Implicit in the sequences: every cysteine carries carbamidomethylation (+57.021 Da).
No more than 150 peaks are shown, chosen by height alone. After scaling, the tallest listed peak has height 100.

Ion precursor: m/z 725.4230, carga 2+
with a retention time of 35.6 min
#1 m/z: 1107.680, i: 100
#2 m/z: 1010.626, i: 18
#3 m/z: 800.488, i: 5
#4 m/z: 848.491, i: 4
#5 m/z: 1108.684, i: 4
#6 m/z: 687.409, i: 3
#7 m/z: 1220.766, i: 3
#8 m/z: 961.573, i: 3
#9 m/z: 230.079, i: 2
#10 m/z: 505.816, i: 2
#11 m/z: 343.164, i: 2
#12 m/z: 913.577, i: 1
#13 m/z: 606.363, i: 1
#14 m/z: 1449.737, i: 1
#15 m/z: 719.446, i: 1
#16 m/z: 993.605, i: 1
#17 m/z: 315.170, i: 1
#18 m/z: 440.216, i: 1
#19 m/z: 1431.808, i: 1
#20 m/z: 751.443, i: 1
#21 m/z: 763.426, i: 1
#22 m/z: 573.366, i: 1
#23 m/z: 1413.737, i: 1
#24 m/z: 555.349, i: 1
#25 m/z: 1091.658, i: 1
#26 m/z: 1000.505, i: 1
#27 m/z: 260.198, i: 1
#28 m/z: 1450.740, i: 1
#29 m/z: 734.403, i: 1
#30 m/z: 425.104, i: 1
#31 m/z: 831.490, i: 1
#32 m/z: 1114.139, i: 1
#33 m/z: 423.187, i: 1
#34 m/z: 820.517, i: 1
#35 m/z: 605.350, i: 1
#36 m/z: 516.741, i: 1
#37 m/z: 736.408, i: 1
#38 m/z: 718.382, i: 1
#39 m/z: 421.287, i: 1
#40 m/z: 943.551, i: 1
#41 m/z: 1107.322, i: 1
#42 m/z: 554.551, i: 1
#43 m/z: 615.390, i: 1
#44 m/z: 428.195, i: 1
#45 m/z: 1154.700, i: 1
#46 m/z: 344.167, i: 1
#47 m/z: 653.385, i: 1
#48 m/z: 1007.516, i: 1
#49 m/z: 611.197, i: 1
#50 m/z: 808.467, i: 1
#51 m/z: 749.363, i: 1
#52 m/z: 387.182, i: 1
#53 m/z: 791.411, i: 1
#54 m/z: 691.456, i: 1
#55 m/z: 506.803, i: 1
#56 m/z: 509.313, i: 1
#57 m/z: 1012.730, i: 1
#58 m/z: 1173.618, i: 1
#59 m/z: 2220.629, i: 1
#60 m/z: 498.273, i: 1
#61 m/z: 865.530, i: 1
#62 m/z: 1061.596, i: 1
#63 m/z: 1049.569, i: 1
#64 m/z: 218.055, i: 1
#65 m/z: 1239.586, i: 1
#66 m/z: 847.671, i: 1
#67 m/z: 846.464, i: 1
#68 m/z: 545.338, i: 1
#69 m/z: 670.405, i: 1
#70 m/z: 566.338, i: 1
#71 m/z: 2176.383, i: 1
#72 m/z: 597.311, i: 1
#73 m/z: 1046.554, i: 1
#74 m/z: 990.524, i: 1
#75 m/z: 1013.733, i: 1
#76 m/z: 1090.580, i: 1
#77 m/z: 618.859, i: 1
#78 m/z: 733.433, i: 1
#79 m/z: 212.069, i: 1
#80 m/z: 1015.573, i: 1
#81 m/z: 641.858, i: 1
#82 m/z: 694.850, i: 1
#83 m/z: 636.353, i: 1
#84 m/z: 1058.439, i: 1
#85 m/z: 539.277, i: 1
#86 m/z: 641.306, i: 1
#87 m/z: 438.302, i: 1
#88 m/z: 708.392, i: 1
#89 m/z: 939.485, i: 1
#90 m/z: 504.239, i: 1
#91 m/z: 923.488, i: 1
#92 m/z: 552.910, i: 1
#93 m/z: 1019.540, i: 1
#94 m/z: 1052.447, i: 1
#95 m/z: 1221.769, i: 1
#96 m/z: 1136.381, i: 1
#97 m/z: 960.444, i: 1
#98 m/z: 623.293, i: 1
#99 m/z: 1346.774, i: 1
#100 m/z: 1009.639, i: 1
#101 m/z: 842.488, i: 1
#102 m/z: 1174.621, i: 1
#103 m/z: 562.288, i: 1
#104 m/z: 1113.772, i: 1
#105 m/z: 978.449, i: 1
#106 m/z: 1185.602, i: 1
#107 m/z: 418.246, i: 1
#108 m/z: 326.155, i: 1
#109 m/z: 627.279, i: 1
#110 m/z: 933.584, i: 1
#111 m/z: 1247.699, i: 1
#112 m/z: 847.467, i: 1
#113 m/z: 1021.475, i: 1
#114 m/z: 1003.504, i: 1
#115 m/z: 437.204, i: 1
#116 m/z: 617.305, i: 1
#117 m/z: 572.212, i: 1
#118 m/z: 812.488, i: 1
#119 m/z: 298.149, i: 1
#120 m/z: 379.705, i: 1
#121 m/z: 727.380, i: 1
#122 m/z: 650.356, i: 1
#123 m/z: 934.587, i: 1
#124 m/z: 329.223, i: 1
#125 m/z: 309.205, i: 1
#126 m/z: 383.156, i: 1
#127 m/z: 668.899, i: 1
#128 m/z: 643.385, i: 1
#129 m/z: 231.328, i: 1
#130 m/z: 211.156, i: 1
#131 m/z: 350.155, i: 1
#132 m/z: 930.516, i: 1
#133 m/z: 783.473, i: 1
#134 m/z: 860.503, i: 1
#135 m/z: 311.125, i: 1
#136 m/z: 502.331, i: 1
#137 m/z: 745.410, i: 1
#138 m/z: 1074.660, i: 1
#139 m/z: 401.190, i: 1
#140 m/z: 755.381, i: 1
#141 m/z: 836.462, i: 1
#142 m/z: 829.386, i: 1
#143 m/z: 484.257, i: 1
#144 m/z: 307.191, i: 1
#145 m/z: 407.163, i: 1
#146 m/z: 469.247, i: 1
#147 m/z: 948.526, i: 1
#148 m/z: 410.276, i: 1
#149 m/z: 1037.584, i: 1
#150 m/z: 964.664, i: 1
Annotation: 212.069 (b2-H2O+); 230.079 (b2+); 260.198 (y2+); 315.170 (a3+); 343.164 (b3+); 344.167 (b3+ isotope); 423.187 (b4-NH3+); 440.216 (b4+); 502.331 (y4+); 505.816 (y9++); 509.313 (int(PILNA)); 545.338 (y10-H2O++); 555.349 (y5-H2O+); 573.366 (y5+); 606.363 (int(PPILNA)); 650.356 (b6+); 687.409 (y6+); 763.426 (b7+); 783.473 (y7-NH3+); 800.488 (y7+); 913.577 (y8+); 930.516 (b9-H2O+); 948.526 (b9+); 993.605 (y9-NH3+); 1010.626 (y9+); 1061.596 (b10+); 1107.680 (y10+); 1108.684 (y10+ isotope); 1173.618 (b11-NH3+); 1174.621 (b11-NH3+ isotope); 1220.766 (y11+); 1221.769 (y11+ isotope)
ID: DNLPPILNALEIK - firm
Modifications: none; Calculated mass: 1448.8239 Da; Matched intensity: 80%; Cleavages seen: 10 of 12; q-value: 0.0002

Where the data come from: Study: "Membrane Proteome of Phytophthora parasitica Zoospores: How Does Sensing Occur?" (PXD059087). The analysed material came from Phytophthora nicotianae. Experimental condition: material: zoospore flagella membrane fraction; time: zoospore stage; medium: V8 liquid medium, then 2% water agar for 7 days, zoospores released in water; extract: membrane-enriched (Mem-PER), SDS-PAGE gel band in-gel tryptic digest. Protease: trypsin. Spectrometer: timsTOF Pro.